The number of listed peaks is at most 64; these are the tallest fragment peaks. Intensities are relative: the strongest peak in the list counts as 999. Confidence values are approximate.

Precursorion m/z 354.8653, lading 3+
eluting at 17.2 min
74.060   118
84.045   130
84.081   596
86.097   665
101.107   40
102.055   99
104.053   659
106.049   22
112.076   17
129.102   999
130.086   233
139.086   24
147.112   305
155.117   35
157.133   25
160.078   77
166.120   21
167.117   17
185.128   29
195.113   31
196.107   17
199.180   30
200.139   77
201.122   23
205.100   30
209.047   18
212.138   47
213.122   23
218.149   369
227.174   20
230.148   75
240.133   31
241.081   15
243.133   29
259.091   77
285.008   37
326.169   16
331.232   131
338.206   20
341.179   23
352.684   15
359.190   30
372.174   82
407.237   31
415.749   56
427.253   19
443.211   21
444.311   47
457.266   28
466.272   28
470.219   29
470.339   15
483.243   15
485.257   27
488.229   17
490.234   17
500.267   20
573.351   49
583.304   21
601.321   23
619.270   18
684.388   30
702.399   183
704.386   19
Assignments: 147.112 y1 | 74.060 y1^2 | 218.149 y2 | 331.232 y3 | 166.120 y3^2 | 444.311 y4 | 573.351 y5 | 702.399 y6 | 415.749 y7^2 | 466.272 y8^2 | 490.234 b4 | 619.270 b5 | 129.102 y1-H2O | 130.086 y1-NH3 | 200.139 y2-H2O | 201.122 y2-NH3 | 684.388 y6-H2O | 407.237 y7-NH3^2 | 457.266 y8-H2O^2 | 205.100 a2 | 157.133 int(IA-CO) | 185.128 int(IA) | 199.180 int(LI-CO) | 212.138 int(TK-H2O) | 227.174 int(LI) | 230.148 int(TK) | 241.081 int(EE-H2O) | 243.133 int(EL) | 259.091 int(EE) | 341.179 int(TKE-H2O) | 359.190 int(TKE) | 372.174 int(EEL) | 427.253 int(ELIA) | 485.257 int(EELI) | 488.229 int(TKEE) | 500.267 int(KEEL) | 84.045 E-H2O immonium | 84.081 K-NH3 immonium | 86.097 L/I immonium | 101.107 K immonium | 102.055 E immonium | 104.053 M immonium
Likeliest peptide: MTKEELIAK
Confidence in the match: near certain, 99%
Chemical formula: C46H83N11O15S | Monoisotopic mass: 1061.5791 Da | Share of listed intensity explained: 91% | Backbone bonds with an ion: 8 of 8 | Protein: HU, DNA-binding transcriptional regulator, beta subunit (hupB, A0A0K2G735) | Position in protein: 1-9 | Protein's organism: Nitrospira moscoviensis | Measured neutral mass: 1061.574 Da

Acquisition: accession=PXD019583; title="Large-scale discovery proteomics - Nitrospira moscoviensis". The sample was sourced from Nitrospira moscoviensis. Recorded for this sample: run type: fraction series; strain: M-1; genome: NZ_CP011801.1; material: cells; medium: NOB mineral salts medium with nitrite; setting: membrane bioreactor, steady state; extract: soluble protein fraction, high pH reversed-phase fractionated; fraction: high pH fraction 2. Digestion: trypsin. Which instrument? Q Exactive.